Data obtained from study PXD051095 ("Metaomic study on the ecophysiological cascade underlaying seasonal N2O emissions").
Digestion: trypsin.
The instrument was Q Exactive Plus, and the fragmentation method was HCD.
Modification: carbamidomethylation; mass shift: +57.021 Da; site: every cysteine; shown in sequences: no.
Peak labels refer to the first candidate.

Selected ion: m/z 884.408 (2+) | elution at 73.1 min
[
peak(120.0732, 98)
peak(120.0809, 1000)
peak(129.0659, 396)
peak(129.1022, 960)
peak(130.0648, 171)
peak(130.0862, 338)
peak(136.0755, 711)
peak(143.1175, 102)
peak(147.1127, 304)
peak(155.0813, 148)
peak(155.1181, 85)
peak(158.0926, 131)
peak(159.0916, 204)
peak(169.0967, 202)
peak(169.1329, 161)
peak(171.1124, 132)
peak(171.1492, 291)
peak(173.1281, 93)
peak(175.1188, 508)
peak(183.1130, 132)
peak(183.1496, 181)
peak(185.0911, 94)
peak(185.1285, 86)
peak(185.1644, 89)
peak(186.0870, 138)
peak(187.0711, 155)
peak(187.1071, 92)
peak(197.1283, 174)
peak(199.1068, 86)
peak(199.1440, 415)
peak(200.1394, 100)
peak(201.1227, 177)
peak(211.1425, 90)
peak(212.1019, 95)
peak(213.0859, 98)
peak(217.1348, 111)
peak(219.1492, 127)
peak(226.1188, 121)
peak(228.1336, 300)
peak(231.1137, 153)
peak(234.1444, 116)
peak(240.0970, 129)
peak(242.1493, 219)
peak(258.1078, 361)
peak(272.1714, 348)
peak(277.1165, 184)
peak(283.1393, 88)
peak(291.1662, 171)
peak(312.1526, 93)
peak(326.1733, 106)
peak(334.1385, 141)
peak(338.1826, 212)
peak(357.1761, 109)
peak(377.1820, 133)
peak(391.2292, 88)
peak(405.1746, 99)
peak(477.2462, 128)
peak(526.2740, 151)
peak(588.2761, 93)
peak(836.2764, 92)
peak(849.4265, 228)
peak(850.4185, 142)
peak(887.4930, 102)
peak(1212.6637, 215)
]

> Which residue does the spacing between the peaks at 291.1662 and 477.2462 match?
Spacing 186.0800 -> tryptophan (W), residue mass 186.0793.

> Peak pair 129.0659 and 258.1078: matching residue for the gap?
gap=129.0419; residue=glutamate (E); residue mass=129.0426

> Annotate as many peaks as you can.
| m/z | ion |
|---|---|
| 147.1127 | y1 |
| 234.1444 | y2 |
| 291.1662 | y3 |
| 477.2462 | y4 |
| 849.4265 | y7 |
| 129.0659 | b2 |
| 258.1078 | b3 |
| 405.1746 | b4 |
| 129.1022 | y1-H2O |
| 130.0862 | y1-NH3 |
| 588.2761 | y5-NH3 |
| 240.0970 | b3-H2O |
| 377.1820 | a4 |
| 334.1385 | internal GEF |
| 120.0809 | imm. F |
| 136.0755 | imm. Y |
| 159.0916 | imm. W |

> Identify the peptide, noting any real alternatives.
AGEFVYDHPFQWGSK
ID confidence: 0.99

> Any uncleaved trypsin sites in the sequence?
No missed cleavages.

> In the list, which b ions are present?
b2, b3 and b4.

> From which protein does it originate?
Cytochrome-c oxidase, cbb3-type subunit II (ccoO, A0ABX1TWM2, Candidatus Accumulibacter), residues 90 to 104 (shared; other genes: 1).

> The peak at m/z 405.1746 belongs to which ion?
m/z 405.1746 is assigned as b4, that is, the first 4 residues (AGEF), charge 1+.